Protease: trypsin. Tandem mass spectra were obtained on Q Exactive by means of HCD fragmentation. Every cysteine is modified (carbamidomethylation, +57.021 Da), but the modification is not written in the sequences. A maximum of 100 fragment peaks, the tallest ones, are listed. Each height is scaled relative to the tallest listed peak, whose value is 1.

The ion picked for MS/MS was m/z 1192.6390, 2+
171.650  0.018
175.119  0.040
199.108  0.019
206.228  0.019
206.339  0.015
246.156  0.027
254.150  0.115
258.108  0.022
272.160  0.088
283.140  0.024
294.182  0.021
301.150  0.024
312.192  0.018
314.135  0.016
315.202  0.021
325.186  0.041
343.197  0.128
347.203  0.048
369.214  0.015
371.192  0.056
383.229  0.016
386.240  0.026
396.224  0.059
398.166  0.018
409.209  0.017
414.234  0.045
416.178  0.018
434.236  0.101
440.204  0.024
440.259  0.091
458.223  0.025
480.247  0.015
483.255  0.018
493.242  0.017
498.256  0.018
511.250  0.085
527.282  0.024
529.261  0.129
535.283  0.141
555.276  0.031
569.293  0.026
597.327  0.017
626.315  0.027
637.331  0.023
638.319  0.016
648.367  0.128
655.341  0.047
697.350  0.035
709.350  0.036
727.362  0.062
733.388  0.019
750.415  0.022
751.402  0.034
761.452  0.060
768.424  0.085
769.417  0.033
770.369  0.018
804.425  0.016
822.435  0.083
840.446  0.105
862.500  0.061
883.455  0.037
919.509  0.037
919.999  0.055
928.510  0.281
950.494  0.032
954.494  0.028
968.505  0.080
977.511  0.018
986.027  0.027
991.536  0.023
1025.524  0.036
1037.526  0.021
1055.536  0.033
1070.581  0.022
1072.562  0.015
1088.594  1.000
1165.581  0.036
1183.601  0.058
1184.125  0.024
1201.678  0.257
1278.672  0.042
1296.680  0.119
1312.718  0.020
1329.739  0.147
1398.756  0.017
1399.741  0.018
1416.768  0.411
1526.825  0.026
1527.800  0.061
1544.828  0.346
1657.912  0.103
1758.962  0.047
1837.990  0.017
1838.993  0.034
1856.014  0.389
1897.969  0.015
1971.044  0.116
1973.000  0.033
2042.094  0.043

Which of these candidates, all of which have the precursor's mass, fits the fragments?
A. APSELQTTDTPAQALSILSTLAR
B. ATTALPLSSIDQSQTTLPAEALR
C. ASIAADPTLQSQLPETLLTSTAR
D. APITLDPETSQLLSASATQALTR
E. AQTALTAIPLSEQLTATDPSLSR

Answer: C
Matched b and y fragment ions: 8 for A, 2 for B, 31 for C, 3 for D and 3 for E.

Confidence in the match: firm, 99%
Peak assignments: 175.119: y1, 199.108: PT internal, 246.156: y2, 254.150: b3-H2O, 258.108: AAD internal, 272.160: b3, 294.182: PTL-H2O internal, 312.192: PTL internal, 314.135: DPT internal, 315.202: a4, 325.186: b4-H2O, 343.197: b4, 347.203: y3, 371.192: IAAD internal, 386.240: a5, 396.224: b5-H2O, 414.234: b5, 434.236: y4, 511.250: b6-H2O, 527.282: PTLQS internal, 529.261: b6, 535.283: y5, 626.315: b7, 648.367: y6, 655.341: PTLQSQ internal, 709.350: b8-H2O, 727.362: b8, 761.452: y7, 822.435: b9-H2O, 840.446: b9, 862.500: y8, 919.509: y17-H2O 2+, 919.999: y17-NH3 2+, 928.510: y17 2+, 950.494: b10-H2O, 968.505: b10, 977.511: y18-NH3 2+, 986.027: y18 2+, 991.536: y9, 1037.526: b11-H2O, 1055.536: b11, 1070.581: y10-H2O, 1088.594: y10, 1165.581: b12-H2O, 1183.601: b12, 1184.125: parent-NH3 2+, 1201.678: y11, 1278.672: b13-H2O, 1296.680: b13, 1312.718: y12-NH3, 1329.739: y12, 1398.756: y13-H2O, 1399.741: y13-NH3, 1416.768: y13, 1526.825: y14-H2O, 1527.800: y14-NH3, 1544.828: y14, 1657.912: y15, 1758.962: y16, 1837.990: y17-H2O, 1838.993: y17-NH3, 1856.014: y17, 1971.044: y18